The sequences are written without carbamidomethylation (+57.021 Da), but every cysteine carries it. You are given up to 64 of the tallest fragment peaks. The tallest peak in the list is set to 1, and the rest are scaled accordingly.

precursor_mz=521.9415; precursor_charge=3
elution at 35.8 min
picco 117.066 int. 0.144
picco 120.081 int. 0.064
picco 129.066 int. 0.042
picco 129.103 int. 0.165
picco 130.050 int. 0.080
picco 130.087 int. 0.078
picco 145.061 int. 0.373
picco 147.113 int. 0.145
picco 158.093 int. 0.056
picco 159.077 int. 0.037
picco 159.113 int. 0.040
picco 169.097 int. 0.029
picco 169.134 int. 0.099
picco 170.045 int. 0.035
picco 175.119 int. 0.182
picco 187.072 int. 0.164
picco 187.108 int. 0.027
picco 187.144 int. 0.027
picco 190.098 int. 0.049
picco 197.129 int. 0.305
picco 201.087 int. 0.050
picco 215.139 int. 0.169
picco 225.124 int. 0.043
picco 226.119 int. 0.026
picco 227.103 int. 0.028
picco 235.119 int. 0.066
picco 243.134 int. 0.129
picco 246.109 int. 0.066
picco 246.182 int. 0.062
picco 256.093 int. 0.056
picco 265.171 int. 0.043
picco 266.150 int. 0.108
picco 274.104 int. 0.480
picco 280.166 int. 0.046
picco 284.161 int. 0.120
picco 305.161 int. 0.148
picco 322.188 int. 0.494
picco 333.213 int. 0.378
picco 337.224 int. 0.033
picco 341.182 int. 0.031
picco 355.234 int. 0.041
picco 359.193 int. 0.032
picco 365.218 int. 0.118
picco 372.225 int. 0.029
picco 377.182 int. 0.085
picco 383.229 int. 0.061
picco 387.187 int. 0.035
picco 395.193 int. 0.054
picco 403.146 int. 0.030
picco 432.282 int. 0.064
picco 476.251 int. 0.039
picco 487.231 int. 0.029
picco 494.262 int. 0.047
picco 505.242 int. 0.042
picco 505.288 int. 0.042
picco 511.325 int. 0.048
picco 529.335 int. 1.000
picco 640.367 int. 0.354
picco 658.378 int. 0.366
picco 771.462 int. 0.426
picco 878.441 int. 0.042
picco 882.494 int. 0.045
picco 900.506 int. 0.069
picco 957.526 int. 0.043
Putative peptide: EISDKISKEEMVR 90%
Modified residues: none
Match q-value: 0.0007
Marked peaks: 158.093 [y(1)-NH3], 175.119 [y(1)], 215.139 [a(2)], 225.124 [b(2)-H2O], 243.134 [b(2)], 878.441 [y(7)]
Likely co-fragmented peptide: SGEIEPVSVK [z=2] - 145.061 [b(2)], 147.113 [y(1)], 246.182 [y(2)], 274.104 [b(3)], 333.213 [y(3)], 387.187 [b(4)], 432.282 [y(4)], 529.335 [y(5)], 658.378 [y(6)], 771.462 [y(7)], 900.506 [y(8)], 957.526 [y(9)]

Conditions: Material from Mus musculus was analysed. Sample conditions: strain: C57BL/6J; material: isolated lung alveolar type 2 cells; genotype: wild type (WT/CreERT). Digestion protease: trypsin. Which instrument and fragmentation? Q Exactive HF and HCD.